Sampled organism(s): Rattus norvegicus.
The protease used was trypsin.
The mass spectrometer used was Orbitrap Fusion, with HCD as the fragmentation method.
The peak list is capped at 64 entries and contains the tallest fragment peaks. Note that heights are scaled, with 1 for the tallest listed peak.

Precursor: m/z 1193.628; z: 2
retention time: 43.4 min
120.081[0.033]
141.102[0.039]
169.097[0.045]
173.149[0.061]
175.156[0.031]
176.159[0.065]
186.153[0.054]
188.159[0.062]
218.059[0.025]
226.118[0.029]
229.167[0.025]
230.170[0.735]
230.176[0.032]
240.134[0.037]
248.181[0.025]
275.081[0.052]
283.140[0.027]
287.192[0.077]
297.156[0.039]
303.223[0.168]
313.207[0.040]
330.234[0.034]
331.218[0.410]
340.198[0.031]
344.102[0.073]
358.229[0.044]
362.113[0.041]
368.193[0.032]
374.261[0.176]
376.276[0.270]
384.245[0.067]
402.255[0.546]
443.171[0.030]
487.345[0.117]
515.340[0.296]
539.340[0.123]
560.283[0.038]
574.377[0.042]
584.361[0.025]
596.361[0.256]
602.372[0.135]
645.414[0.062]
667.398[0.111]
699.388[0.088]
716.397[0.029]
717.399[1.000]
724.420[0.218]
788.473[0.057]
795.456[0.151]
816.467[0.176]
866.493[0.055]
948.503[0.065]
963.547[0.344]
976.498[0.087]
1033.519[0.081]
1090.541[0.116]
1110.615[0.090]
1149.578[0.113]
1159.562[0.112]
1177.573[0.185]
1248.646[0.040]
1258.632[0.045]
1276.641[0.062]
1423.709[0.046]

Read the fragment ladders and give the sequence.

For the precursor at m/z 1193.628 in charge state 2+, the neutral mass is 2385.241 Da.

With water plus a proton (19.018) as the starting point, the y ladder from the C-terminus reads:
y1 376.276: +357.258 = K(+229.16)
y2 539.340: +163.064 = Y
y3 596.361: +57.021 = G
y4 667.398: +71.037 = A
y5 724.420: +57.022 = G
y6 795.456: +71.036 = A
y7 866.493: +71.037 = A
y8 963.547: +97.054 = P
y9 1110.615: +147.068 = F
The gap from the last y ion to the whole peptide (MH+) is 1275.63, which corresponds to a stretch that the mass alone does not identify

Start at 1.007 (a proton) and follow the b series from the N-terminus:
b1 331.218: +330.211 = T with the terminal +229.16
b2 402.255: +71.037 = A
b3 515.340: +113.085 = L/I
b4 602.372: +87.032 = S
b5 717.399: +115.027 = D
b6 816.467: +99.068 = V
b7 976.498: +160.031 = C(+57.02)
b8 1033.519: +57.021 = G
b9 1090.541: +57.022 = G
b10 1177.573: +87.032 = S
b11 1276.641: +99.068 = V
b12 1423.709: +147.068 = F

The spectrum is assigned to (tmt)-TALSDVC(cam)GGSVFPAAGAGYK(tmt), calculated mass 2385.240 Da. The masses do not tell L from I, so that choice is not read from the ladders.

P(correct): 0.99
Fragment annotation: y1+ at 376.276, y2+ at 539.340, y3+ at 596.361, y4+ at 667.398, y5+ at 724.420, y6+ at 795.456, y7+ at 866.493, y8+ at 963.547, y9+ at 1110.615, b1+ at 331.218, b2+ at 402.255, b3+ at 515.340, b4+ at 602.372, b5+ at 717.399, b6+ at 816.467, b7+ at 976.498, b8+ at 1033.519, b9+ at 1090.541, b10+ at 1177.573, b11+ at 1276.641, b12+ at 1423.709, b2-H2O+ at 384.245, b4-H2O+ at 584.361, b5-H2O+ at 699.388, b10-H2O+ at 1159.562, b11-H2O+ at 1258.632, a1+ at 303.223, a2+ at 374.261, a3+ at 487.345, a4+ at 574.377, a6+ at 788.473, a7+ at 948.503, a10+ at 1149.578, a11+ at 1248.646, internal-PA-CO at 141.102, internal-PA at 169.097, internal-C(cam)G at 218.059, internal-PAA at 240.134, internal-C(cam)GG at 275.081, internal-PAAG at 297.156, internal-C(cam)GGS at 362.113, internal-PAAGA at 368.193, imm(F) at 120.081, tag ion at 230.170